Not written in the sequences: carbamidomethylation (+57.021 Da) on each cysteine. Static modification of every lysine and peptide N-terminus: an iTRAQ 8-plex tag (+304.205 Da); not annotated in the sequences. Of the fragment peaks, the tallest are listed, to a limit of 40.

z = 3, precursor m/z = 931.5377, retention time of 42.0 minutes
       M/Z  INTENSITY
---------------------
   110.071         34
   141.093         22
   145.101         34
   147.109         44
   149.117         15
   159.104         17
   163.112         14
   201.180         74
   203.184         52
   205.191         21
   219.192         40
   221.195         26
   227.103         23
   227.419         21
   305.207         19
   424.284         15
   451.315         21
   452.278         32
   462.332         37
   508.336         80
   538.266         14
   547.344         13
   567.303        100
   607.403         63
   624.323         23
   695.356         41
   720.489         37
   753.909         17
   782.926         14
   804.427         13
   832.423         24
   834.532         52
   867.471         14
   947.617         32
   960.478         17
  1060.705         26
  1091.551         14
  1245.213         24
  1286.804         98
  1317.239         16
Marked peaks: none made
Proposed peptides: unassigned
Precursor neutral mass: 2791.591 Da

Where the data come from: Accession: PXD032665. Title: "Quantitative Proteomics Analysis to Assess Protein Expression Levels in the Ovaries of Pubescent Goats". Sample: Capra hircus. Proteins were cut into peptides with trypsin. MS used: Q Exactive HF.